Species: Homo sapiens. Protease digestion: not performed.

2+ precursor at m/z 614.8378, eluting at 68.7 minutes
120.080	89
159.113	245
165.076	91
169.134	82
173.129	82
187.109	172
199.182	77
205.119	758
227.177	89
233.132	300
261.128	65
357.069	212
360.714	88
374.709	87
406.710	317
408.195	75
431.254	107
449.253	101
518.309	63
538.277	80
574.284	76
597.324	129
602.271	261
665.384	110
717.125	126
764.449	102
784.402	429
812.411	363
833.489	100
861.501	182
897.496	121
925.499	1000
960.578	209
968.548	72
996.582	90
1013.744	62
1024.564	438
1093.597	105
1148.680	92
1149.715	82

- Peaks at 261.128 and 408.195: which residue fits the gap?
  Peak-to-peak difference 147.067; matches phenylalanine (F), residue mass 147.068.

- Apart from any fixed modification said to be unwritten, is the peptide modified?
  Yes. What should be reported: oxidation on M1.

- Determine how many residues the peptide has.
  The peptide is 11 residues long.

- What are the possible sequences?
  M(+15.99)LFGHPLLVSV (very high)

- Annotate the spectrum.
  imm(F) = 120.080, y2-H2O+ = 187.109, LL-CO internal = 199.182, y2+ = 205.119, LL internal = 227.177, a2+ = 233.132, b2+ = 261.128, b7++ = 406.710, b3+ = 408.195, b5-CH4SO+ = 538.277, a5+ = 574.284, b5+ = 602.271, b7+ = 812.411, b8-CH4SO+ = 861.501, a8+ = 897.496, b8+ = 925.499, y9+ = 968.548, b9+ = 1024.564, b10-H2O+ = 1093.597

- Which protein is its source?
  Ubiquitin carboxyl-terminal hydrolase 11 (USP11, P51784), residues 611 to 621.

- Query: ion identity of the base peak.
  The ion b8+ gives the peak at m/z 925.499; it corresponds to the first 8 residues (MLFGHPLL), charge 1+.